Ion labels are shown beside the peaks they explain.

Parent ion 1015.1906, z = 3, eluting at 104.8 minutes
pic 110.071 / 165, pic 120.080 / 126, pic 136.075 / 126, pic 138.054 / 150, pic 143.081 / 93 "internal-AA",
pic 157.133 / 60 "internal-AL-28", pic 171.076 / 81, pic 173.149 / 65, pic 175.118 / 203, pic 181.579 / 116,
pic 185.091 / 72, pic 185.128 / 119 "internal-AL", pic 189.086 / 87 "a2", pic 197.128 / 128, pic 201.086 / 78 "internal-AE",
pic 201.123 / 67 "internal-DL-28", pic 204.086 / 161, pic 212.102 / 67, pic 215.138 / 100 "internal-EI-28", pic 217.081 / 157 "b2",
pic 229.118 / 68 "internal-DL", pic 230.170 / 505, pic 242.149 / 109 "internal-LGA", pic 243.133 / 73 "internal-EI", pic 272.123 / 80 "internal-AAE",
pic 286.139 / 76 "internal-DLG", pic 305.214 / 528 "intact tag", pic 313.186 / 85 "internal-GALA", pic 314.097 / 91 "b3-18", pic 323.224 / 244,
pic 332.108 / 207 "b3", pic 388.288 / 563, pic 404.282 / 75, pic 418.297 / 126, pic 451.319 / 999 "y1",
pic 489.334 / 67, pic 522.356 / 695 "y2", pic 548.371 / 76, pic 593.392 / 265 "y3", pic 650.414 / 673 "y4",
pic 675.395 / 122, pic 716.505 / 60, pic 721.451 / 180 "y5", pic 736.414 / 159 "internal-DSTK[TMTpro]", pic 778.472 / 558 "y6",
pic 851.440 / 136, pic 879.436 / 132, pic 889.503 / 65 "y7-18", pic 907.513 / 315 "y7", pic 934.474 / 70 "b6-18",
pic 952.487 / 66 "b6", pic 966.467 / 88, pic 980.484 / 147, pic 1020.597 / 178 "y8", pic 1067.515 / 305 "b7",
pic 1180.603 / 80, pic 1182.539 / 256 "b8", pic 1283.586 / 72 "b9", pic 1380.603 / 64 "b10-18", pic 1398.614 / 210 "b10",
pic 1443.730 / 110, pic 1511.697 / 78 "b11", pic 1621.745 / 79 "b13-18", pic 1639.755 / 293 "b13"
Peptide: SEDSTK[TMTpro]DDTDLGALAAEIEGAGAAK[TMTpro]
ID confidence: almost certain, 99%
Mods: a TMTpro tag on K6 and a TMTpro tag on K25; Calculated monoisotopic mass: 3042.5490 Da; Explained intensity: 66%; Bond coverage: 17 of 24; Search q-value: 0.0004; Source protein: Eukaryotic translation initiation factor 5B (Eif5b, Q05D44)

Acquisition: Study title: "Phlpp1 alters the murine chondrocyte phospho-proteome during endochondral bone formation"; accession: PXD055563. The analysed material came from Mus musculus. Sample details: material: chondrocytes; extract: total protein (unenriched); fraction: 01. Proteolysis: trypsin. Instrument used: Orbitrap Fusion Lumos.